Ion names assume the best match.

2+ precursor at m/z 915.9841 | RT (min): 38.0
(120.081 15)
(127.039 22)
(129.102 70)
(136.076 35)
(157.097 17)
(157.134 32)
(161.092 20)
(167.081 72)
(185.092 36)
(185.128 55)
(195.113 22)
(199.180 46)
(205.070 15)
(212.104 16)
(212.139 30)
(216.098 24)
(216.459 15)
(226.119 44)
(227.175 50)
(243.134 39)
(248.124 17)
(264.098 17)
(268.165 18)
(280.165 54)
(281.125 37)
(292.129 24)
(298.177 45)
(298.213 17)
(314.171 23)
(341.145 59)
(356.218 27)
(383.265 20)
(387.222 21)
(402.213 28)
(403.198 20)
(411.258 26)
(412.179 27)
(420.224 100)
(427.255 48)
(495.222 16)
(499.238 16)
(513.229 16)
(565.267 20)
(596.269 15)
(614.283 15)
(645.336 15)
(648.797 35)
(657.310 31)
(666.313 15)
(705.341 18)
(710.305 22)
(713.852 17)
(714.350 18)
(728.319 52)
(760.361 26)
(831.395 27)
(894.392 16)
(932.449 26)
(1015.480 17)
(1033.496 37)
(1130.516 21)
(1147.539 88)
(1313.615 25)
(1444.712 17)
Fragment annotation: 161.092 = y2 +AA; 420.224 = b3 +KYQ; 645.336 = b5 +PQ; 760.361 = b6 +D; 831.395 = b7 +A; 932.449 = b8 +T; 1033.496 = b9 +T; 1147.539 = b10 +N; 666.313 = b12++ +PS; 1444.712 = b13 +L; 402.213 = b3-H2O; 403.198 = b3-NH3; 1015.480 = b9-H2O; 1130.516 = b10-NH3; 565.267 = b10-H2O++; 614.283 = b11-NH3++; 1313.615 = b12-H2O; 657.310 = b12-H2O++; 713.852 = b13-H2O++; 714.350 = b13-NH3++; 280.165 = int PSL-H2O; 298.177 = int PSL; 298.213 = int ILA; 341.145 = int PQD; 411.258 = int PSLI; 513.229 = int PQDAT; 136.076 = immonium Y
Top hit: KYQPQDATTNPSLILAA 0.99
Modified residues: none; Elemental formula: C81H131N21O27; Calculated mass: 1829.9523 Da; Precursor error: +0.7 ppm; Source protein: Transaldolase (AA0117_g5183, A0A177DIQ1); Protein positions: 27-43; Measured neutral mass: 1829.954 Da; Peptide ends: one end was not made by the enzyme; Stretches of unproven order: K1-Q3, P4-Q5, P11-S12

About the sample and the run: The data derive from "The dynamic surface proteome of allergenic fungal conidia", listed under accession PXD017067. Sample conditions: organism: Alternaria alternata; material: resting conidia. Cleaved with trypsin. Which instrument? Q Exactive.